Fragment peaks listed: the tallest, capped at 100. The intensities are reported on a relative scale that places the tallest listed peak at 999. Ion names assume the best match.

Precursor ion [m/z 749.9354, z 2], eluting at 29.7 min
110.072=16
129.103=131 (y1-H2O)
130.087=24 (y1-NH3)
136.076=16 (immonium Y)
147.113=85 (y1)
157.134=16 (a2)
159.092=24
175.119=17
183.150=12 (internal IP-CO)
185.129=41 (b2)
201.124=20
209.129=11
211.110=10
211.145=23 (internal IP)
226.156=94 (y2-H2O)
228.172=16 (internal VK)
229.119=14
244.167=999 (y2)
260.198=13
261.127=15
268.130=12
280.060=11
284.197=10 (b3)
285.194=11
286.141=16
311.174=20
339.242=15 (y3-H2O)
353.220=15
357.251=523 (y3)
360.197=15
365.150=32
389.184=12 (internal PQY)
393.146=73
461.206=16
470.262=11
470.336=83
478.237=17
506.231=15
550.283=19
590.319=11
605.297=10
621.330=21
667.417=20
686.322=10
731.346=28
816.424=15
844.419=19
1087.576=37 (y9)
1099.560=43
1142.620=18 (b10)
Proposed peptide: ALVKPQYVDQIPK - confident
Modifications: none; Theoretical neutral mass: 1497.8555 Da; Mass error: +0.5 ppm; Share of listed intensity explained: 75%; Cleavages seen: 6 of 12; From protein: Protein Pixie (pix, Q9VSS1); Location: 174-186; Neutral mass: 1497.856 Da; Order not fixed by the main ion series: A1-L2, P5-Q10

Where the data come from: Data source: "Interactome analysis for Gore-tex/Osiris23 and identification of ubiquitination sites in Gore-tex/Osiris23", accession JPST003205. The sample under study is from Drosophila melanogaster. The study asks how the ER protein Gore-tex/Osiris23 (Gox) drives nanopore formation in Drosophila olfactory hair cuticle through ER-phagy and endocytosis. Affinity purification mass spectrometry of tagged Gox expressed in S2 cells was used to find interacting proteins, and a PTM analysis mapped Gox ubiquitination sites. Experimental condition: strain: Schneider 2 (S2) cells; material: cultured cells; medium: Sf-900II serum-free medium. Digestion: trypsin.